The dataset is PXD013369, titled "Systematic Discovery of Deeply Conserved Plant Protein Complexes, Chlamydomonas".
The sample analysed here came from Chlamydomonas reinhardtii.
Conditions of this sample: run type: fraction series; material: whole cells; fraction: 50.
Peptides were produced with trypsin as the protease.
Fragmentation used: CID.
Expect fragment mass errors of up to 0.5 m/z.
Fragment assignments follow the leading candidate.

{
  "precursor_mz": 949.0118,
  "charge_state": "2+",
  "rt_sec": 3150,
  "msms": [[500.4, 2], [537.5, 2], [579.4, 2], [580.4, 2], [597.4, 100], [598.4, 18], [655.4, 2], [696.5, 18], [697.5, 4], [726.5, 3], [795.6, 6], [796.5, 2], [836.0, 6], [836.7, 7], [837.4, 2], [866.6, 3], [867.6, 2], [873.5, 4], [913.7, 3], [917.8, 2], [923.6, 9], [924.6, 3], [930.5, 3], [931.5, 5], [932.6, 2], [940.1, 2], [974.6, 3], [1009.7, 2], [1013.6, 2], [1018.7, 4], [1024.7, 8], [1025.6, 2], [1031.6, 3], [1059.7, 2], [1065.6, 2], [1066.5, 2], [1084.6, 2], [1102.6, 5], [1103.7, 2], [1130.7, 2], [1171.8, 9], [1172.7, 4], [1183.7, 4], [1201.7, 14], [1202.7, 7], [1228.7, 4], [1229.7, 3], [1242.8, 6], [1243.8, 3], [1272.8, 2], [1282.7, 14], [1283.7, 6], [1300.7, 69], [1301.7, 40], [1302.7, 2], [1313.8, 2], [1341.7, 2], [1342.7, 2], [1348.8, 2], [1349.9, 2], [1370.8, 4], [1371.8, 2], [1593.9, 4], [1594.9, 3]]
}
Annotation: 500.4: y4; 597.4: y5; 696.5: y6; 795.6: y7; 866.6: y8; 923.6: y9; 1024.7: y10; 1171.8: y11; 1242.8: y12; 1370.8: y14; 913.7: y19^2; 655.4: b8; 726.5: b9; 873.5: b10; 974.6: b11; 1031.6: b12; 1102.6: b13; 1201.7: b14; 1300.7: b15; 1593.9: b18; 1013.6: b12-18; 1084.6: b13-18; 1183.7: b14-18; 1282.7: b15-18; 940.1: parent-18^2; 598.4: y5 iso1; 697.5: y6 iso1; 796.5: y7 iso1; 867.6: y8 iso1; 924.6: y9 iso1; 1025.6: y10 iso1; 1103.7: b13 iso1; 1172.7: y11 iso1; 1202.7: b14 iso1; 1243.8: y12 iso1; 1283.7: b15-18 iso1; 1301.7: b15 iso1; 1371.8: y14 iso1; 1594.9: b18 iso1
Proposed peptide: AVADGLGAAFTGAVVPPVER (99%)
Mods: none
Monoisotopic mass: 1896.0105 Da
Error: -0.8 ppm
Bond coverage: 12 of 19
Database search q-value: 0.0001
Protein match: Enhancer of mRNA-decapping protein 4 C-terminal domain-containing protein (CHLRE_12g553100v5, A0A2K3D603)
Position in protein: 1126-1145
Species: Chlamydomonas reinhardtii
Stretches of unproven order: V2-L6, G7-A8, P17-V18, E19-R20